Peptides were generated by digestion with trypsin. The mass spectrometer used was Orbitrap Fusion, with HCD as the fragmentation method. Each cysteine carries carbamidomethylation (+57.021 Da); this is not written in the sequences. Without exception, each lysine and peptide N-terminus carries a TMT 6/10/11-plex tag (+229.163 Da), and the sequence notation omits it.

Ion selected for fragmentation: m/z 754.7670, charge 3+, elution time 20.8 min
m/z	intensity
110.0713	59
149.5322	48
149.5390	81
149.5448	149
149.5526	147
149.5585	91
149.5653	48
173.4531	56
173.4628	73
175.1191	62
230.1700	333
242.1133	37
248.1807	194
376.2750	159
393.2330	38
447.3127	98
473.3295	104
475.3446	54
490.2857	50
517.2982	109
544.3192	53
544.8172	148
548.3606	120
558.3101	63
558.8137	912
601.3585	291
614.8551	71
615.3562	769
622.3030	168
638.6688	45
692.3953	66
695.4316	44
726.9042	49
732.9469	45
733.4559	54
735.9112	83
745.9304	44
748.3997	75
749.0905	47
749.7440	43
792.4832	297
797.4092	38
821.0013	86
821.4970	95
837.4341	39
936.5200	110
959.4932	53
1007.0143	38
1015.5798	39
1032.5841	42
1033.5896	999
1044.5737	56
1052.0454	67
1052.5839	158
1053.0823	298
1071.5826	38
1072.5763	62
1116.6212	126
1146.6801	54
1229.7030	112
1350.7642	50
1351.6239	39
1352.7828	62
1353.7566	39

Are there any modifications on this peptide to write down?
None to report.

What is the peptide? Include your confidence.
YNDKHIPGSPFTAK
Probability correct: 99%

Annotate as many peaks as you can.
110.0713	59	imm H
149.5322	48	?
149.5390	81	?
149.5448	149	?
149.5526	147	?
149.5585	91	?
149.5653	48	?
173.4531	56	?
173.4628	73	?
175.1191	62	?
230.1700	333	tag ion
242.1133	37	PGS internal
248.1807	194	?
376.2750	159	y(1)
393.2330	38	b(1)
447.3127	98	y(2)
473.3295	104	?
475.3446	54	?
490.2857	50	b(4)^2+
517.2982	109	y(8)^2+
544.3192	53	?
544.8172	148	?
548.3606	120	y(3)
558.3101	63	?
558.8137	912	b(5)^2+
601.3585	291	?
614.8551	71	?
615.3562	769	b(6)^2+
622.3030	168	b(3)
638.6688	45	?
692.3953	66	b(8)^2+
695.4316	44	y(4)
726.9042	49	b(9)-18^2+
732.9469	45	?
733.4559	54	?
735.9112	83	b(9)^2+
745.9304	44	?
748.3997	75	?
749.0905	47	p-17^3+
749.7440	43	?
792.4832	297	y(5)
797.4092	38	?
821.0013	86	y(11)^2+
821.4970	95	y(11)^2+ M+1
837.4341	39	?
936.5200	110	?
959.4932	53	?
1007.0143	38	?
1015.5798	39	y(8)-18
1032.5841	42	?
1033.5896	999	y(8)
1044.5737	56	?
1052.0454	67	?
1052.5839	158	?
1053.0823	298	?
1071.5826	38	?
1072.5763	62	?
1116.6212	126	b(5)
1146.6801	54	y(9)
1229.7030	112	b(6)
1350.7642	50	?
1351.6239	39	?
1352.7828	62	?
1353.7566	39	?